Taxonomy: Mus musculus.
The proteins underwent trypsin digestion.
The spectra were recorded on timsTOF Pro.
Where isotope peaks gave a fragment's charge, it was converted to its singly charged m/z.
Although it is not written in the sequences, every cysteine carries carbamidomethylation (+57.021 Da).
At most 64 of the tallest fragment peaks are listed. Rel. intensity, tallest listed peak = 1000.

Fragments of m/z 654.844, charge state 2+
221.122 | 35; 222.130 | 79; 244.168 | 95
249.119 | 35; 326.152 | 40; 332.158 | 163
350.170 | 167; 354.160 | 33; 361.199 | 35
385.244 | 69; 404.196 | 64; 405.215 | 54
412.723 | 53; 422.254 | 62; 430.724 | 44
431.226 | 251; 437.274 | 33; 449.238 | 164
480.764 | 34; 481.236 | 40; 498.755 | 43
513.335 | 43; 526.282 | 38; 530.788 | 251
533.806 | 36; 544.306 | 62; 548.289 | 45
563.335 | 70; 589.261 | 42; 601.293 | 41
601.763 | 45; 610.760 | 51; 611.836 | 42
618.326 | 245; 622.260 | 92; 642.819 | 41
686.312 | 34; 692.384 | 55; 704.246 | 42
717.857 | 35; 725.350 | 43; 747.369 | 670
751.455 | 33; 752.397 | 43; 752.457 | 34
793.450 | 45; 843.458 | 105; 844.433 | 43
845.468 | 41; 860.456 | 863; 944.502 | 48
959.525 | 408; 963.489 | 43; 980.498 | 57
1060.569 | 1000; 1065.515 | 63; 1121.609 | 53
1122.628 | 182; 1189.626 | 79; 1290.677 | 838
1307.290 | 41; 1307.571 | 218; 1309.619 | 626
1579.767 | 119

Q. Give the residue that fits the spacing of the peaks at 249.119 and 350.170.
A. The interval measures 101.051 and matches threonine (T), residue mass 101.048.

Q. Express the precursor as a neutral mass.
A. A neutral mass of 1307.673 Da follows from (m/z − 1.00728) × 2.

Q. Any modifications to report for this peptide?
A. Yes (hydroxyisobutyrylation on K7).

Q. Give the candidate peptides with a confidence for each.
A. TFTVIEK[hydroxyisobutyryl]CPK (high)

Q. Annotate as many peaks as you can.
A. 244.168 y2, 249.119 b2, 332.158 b3-H2O, 350.170 b3, 404.196 y3, 431.226 b4-H2O, 449.238 b4, 530.788 y8 2+, 544.306 b5-H2O, 601.293 y4-NH3, 618.326 y4, 747.369 y5, 860.456 y6, 959.525 y7, 1060.569 y8, 1065.515 b8, 1189.626 y9-H2O

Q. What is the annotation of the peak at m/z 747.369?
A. m/z 747.369 is y5: the last 5 residues (EKCPK), charge 1+.

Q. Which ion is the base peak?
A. The ion observed at m/z 1060.569 is y8. It represents the last 8 residues (TVIEKCPK), charge 1+.